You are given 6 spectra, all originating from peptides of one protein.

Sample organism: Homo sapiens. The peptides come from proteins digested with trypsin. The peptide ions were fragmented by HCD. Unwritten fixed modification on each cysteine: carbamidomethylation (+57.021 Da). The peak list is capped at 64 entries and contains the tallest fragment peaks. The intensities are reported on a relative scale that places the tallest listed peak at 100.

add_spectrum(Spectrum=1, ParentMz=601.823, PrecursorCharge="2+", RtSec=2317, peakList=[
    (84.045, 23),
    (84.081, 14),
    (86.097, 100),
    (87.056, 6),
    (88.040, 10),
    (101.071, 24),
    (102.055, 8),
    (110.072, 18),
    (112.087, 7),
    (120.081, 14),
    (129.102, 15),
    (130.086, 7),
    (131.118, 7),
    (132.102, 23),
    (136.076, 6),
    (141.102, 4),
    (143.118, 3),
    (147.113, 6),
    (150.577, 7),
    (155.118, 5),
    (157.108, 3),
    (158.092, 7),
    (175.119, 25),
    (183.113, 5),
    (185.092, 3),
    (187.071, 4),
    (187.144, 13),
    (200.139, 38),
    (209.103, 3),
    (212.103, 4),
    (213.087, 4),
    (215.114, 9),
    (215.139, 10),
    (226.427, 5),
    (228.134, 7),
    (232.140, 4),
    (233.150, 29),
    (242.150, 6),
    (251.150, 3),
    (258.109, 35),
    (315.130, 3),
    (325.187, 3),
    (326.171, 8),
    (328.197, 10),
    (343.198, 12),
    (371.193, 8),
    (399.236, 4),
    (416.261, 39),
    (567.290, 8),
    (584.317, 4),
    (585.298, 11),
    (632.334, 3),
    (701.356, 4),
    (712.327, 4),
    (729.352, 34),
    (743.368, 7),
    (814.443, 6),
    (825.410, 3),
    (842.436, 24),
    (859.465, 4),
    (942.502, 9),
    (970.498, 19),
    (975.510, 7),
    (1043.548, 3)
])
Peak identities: imm(E-H2O) = 84.045, imm(L/I) = 86.097, a(1) = 87.056, imm(D) = 88.040, imm(Q) = 101.071, imm(E) = 102.055, imm(R-NH3) = 112.087, y(1) = 132.102, a(2) = 200.139, y(2)-H2O = 215.139, b(2) = 228.134, y(2) = 233.150, int. LQ = 242.150, y(3)-H2O = 343.198, int. ELQ = 371.193, a(6) = 701.356, b(6)-NH3 = 712.327, b(6) = 729.352, a(7) = 814.443, b(7)-NH3 = 825.410, b(7) = 842.436, a(8) = 942.502, b(8) = 970.498, y(8) = 975.510
Proposed peptide: NIDRTELQTI
Estimated confidence: 0.99

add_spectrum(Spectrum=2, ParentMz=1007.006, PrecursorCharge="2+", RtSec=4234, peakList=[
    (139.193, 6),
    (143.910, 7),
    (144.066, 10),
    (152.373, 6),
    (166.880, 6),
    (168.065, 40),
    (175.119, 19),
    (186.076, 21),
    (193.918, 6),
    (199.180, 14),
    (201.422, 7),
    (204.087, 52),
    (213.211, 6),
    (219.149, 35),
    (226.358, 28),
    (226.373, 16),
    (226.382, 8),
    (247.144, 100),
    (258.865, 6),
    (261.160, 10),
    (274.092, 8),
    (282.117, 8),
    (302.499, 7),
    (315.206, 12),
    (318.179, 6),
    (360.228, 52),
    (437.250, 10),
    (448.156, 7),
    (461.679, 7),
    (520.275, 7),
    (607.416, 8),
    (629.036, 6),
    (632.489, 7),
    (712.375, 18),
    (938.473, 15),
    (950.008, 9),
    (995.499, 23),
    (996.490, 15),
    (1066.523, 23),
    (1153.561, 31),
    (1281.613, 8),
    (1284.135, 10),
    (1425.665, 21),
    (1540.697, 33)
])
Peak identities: y(1) = 175.119, a(2) = 219.149, b(2) = 247.144, int. FL = 261.160, b(3) = 360.228, y(3) = 437.250, y(5) = 712.375, y(7) = 938.473, y(8) = 995.499, y(9) = 1066.523, y(10) = 1153.561, y(11) = 1281.613, y(13) = 1425.665, y(14) = 1540.697
Proposed peptide: VFLIDGSQSAGPEFQYVR
Estimated confidence: 0.99

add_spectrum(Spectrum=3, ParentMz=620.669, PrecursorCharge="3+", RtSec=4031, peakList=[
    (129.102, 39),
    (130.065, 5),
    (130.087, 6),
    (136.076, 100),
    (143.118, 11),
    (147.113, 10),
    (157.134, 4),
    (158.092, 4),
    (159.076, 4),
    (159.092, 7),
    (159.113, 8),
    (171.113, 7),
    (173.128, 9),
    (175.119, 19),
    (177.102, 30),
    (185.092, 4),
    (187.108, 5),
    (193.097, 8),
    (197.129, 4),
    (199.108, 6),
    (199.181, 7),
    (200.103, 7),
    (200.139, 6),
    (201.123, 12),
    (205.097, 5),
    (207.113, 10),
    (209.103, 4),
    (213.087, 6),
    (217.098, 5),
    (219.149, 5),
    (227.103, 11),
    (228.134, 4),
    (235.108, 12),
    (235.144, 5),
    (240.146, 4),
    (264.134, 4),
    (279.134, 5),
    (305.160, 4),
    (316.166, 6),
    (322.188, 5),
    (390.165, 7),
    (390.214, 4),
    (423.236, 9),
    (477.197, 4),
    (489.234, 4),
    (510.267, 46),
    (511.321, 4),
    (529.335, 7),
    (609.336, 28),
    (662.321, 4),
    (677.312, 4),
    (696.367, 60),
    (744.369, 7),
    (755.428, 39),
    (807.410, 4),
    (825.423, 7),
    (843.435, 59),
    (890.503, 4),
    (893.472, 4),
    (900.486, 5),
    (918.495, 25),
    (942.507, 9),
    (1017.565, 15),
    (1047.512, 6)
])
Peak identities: imm(Y) = 136.076, y(1)-NH3 = 158.092, int. SV-CO = 159.113, int. IS-CO = 173.128, y(1) = 175.119, int. SP = 185.092, int. SV = 187.108, int. PE-CO = 199.108, int. IS = 201.123, int. FS-CO = 207.113, int. FS-H2O = 217.098, int. PE = 227.103, int. FS = 235.108, y(2)-NH3 = 305.160, y(2) = 322.188, int. PEY = 390.165, y(3) = 423.236, int. SPEY = 477.197, int. PEYV = 489.234, y(4) = 510.267, b(5)-H2O = 511.321, b(5) = 529.335, y(5) = 609.336, y(6) = 696.367, b(7) = 755.428, y(7)-H2O = 825.423, y(7) = 843.435, a(8) = 890.503, b(8)-H2O = 900.486, b(8) = 918.495, y(8) = 942.507, b(9) = 1017.565
Proposed peptide: KISLSPEYVFSVSTFR
Estimated confidence: 0.99

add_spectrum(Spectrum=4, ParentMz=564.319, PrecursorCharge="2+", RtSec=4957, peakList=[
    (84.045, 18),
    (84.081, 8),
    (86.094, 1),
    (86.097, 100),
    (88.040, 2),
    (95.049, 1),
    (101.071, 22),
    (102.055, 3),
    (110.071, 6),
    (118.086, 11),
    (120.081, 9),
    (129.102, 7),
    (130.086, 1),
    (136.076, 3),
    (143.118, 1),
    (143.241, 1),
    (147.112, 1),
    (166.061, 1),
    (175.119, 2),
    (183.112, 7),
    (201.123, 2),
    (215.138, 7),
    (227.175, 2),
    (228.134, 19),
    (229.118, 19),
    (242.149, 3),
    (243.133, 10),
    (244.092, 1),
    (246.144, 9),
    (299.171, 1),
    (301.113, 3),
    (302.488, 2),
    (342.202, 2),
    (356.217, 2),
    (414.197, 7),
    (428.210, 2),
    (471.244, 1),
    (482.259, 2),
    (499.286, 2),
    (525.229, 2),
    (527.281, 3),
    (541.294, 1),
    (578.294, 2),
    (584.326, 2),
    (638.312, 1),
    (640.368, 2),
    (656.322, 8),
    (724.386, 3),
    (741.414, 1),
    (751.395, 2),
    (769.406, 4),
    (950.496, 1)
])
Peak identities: imm(E-H2O) = 84.045, imm(L/I) = 86.097, imm(D) = 88.040, imm(Q) = 101.071, imm(E) = 102.055, y(1) = 118.086, a(2) = 215.138, int. LI = 227.175, y(2)-H2O = 228.134, y(2)-NH3 = 229.118, int. IQ = 242.149, b(2) = 243.133, int. QD = 244.092, y(2) = 246.144, int. IGQ = 299.171, int. GQD = 301.113, y(3)-NH3 = 342.202, b(3) = 356.217, int. IGQD = 414.197, int. EIGQ = 428.210, b(5) = 541.294, b(6)-H2O = 638.312, b(6) = 656.322, a(7) = 741.414, b(7)-H2O = 751.395, b(7) = 769.406
Proposed peptide: LEIGQDLIQV
Estimated confidence: 0.99

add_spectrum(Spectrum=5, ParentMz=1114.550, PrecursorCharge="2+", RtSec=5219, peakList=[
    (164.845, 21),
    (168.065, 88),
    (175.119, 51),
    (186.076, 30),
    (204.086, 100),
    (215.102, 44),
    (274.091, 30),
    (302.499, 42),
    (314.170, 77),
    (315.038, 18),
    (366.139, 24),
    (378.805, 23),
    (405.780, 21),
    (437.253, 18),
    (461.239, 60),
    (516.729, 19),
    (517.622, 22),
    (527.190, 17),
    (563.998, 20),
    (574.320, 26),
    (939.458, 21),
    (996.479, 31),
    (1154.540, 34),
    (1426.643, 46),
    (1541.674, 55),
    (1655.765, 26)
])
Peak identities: y(1) = 175.119, b(2) = 215.102, b(3) = 314.170, y(3) = 437.253, b(4) = 461.239, b(5) = 574.320, y(7) = 939.458, y(8) = 996.479, y(10) = 1154.540, y(13) = 1426.643, y(14) = 1541.674
Proposed peptide: DVVFLIDGSQSAGPEFQ(deam)YVR
Estimated confidence: 0.95

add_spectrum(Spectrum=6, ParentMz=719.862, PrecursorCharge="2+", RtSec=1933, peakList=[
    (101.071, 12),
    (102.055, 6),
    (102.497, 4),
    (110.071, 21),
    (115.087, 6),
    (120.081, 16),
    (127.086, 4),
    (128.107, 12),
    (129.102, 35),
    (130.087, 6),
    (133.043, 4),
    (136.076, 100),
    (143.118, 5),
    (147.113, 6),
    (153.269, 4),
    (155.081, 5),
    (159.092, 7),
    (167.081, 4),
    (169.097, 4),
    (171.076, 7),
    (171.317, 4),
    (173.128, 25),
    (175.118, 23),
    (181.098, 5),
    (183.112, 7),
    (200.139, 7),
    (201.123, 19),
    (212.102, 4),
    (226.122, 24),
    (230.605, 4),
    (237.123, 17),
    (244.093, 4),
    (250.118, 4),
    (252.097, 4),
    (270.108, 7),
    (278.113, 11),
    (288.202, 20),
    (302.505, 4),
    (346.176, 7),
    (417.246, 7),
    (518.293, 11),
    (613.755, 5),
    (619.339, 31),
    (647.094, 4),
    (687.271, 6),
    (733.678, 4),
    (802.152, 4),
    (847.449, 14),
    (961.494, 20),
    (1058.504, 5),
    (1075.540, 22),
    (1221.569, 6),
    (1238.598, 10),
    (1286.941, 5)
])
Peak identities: imm(E) = 102.055, imm(Y) = 136.076, a(2) = 173.128, y(1) = 175.118, b(2)-H2O = 183.112, b(2) = 201.123, int. NE = 244.093, int. YN-CO = 250.118, int. YN = 278.113, y(2) = 288.202, b(3)-H2O = 346.176, y(3) = 417.246, y(4) = 518.293, y(5) = 619.339, y(7) = 847.449, y(8) = 961.494, y(9)-NH3 = 1058.504, y(9) = 1075.540, y(10)-NH3 = 1221.569, y(10) = 1238.598
Proposed peptide: VTYNNEVTTEIR
Estimated confidence: 0.99

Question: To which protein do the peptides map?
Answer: Collagen alpha-3(VI) chain (COL6A3, P12111).